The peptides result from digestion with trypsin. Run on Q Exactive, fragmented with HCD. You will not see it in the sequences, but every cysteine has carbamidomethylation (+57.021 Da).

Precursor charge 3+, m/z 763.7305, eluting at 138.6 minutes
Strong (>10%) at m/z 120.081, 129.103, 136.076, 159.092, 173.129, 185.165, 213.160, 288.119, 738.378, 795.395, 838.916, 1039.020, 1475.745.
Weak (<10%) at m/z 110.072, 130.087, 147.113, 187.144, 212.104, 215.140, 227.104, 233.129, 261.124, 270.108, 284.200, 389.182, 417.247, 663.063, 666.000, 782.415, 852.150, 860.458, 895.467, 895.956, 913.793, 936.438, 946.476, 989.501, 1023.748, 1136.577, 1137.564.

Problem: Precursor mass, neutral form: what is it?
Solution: Multiplying (m/z − 1.00728) by 3 gives a neutral mass of 2288.170 Da.

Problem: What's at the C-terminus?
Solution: Lysine (K).

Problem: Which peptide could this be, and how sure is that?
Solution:
1) IVADTLSNPELFEEWKGNVK: 99%

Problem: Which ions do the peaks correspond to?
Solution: immonium F = 120.081, y1-18 = 129.103, y1-17 = 130.087, y1 = 147.113, immonium W = 159.092, a2 = 185.165, int(TL-28) = 187.144, int(NP) = 212.104, b2 = 213.160, int(TL) = 215.140, int(PE) = 227.104, int(ADT-18) = 270.108, b3 = 284.200, int(ADT) = 288.119, y4 = 417.247, y12^2 = 738.378, y13^2 = 795.395, y14^2 = 838.916, y7 = 860.458, y15^2 = 895.467, y8 = 989.501, y18^2 = 1039.020, y9 = 1136.577, y12 = 1475.745

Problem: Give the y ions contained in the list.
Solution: y1, y4, y7, y8, y9, y12, y13, y14, y15 and y18.